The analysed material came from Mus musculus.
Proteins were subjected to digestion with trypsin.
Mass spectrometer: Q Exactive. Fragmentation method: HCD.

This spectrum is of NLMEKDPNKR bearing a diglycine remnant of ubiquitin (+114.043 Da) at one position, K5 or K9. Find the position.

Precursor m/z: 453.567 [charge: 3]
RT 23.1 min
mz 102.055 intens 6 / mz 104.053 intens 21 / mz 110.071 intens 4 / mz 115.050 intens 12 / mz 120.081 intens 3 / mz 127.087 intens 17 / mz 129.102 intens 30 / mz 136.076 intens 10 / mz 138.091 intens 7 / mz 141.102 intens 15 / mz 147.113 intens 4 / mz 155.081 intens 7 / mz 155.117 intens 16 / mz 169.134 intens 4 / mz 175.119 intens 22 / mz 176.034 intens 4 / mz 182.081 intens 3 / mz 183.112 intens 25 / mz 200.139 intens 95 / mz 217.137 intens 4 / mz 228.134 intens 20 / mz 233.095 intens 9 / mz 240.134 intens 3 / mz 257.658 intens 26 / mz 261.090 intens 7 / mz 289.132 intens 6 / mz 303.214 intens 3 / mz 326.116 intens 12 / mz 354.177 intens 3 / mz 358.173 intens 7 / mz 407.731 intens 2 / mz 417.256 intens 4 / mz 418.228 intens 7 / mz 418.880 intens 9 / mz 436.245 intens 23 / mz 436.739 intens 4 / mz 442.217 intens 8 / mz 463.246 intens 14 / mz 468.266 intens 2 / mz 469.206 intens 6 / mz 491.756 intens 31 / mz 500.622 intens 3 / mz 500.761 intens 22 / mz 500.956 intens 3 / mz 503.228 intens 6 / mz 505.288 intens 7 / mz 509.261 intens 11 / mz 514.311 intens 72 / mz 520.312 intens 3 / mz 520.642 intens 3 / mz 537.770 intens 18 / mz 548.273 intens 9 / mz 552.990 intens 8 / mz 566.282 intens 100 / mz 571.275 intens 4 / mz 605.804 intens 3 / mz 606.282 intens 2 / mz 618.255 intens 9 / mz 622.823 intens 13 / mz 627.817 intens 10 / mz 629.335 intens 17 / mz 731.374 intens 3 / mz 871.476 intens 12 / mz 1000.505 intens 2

Assigned site K5: NLMEK(+114.04)DPNKR. With the modification on K5 there is a fit to y4++ at 257.658, y4 at 514.311 and y5 at 629.335; with it on K9 there is not.

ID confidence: confident, 99%
Peak annotations: 175.119 (y1) | 303.214 (y2) | 417.256 (y3) | 514.311 (y4) | 257.658 (y4++) | 629.335 (y5) | 871.476 (y6) | 436.245 (y6++) | 500.761 (y7++) | 566.282 (y8++) | 622.823 (y9++) | 228.134 (b2) | 491.756 (y7-H2O++) | 200.139 (a2) | 233.095 (internal ME-CO) | 261.090 (internal ME) | 358.173 (internal K(+114.04)D) | 503.228 (internal MEK(+114.04)) | 618.255 (internal MEK(+114.04)D) | 102.055 (immonium E) | 104.053 (immonium M)